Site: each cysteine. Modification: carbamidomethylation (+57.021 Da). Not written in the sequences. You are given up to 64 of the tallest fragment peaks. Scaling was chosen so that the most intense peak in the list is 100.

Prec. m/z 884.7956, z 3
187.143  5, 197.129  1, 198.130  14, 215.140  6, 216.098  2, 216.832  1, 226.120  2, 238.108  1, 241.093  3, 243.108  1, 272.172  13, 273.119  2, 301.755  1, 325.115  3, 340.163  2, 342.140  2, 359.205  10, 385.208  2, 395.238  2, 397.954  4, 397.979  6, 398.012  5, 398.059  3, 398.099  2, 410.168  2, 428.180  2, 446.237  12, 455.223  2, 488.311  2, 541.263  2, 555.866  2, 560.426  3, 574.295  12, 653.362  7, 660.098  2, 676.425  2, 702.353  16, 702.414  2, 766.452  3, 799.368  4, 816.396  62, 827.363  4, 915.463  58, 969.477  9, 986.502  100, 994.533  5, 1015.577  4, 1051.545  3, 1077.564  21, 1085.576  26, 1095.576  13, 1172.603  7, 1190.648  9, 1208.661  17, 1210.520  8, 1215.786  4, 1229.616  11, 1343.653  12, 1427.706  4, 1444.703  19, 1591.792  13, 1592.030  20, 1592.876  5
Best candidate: LTSTIHLNNTITNGSVAVNQQSSPR
How sure: secure, 99%
Modifications: none; Elemental formula: C110H186N36O40; Calculated mass: 2651.3627 Da; Precursor error: +0.9 ppm; Matched intensity: 78%; Cleavages seen: 18 of 24; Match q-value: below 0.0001; Protein's organism: Schistosoma mansoni; Measured neutral mass: 2651.365 Da; Stretches of unproven order: L1-T2, S3-H6, P24-R25
Annotated peaks: 187.143 [a2], 197.129 [b2-H2O], 215.140 [b2], 216.098 [internal NT], 243.108 [internal NQ], 272.172 [y2], 273.119 [internal TNG], 359.205 [y3], 385.208 [b4-H2O], 446.237 [y4], 574.295 [y5], 653.362 [b6], 702.353 [y6], 766.452 [b7], 799.368 [y7-NH3], 816.396 [y7], 915.463 [y8], 969.477 [y9-NH3], 986.502 [y9], 994.533 [b9], 1077.564 [b10-H2O], 1085.576 [y10], 1095.576 [b10], 1172.603 [y11], 1190.648 [b11-H2O], 1208.661 [b11], 1229.616 [y12], 1343.653 [y13], 1427.706 [y14-NH3], 1444.703 [y14]

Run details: The analysed material came from Schistosoma mansoni. Sample conditions: material: esophageal fragment; time: adult, 45 days after mouse infection. Digest: trypsin.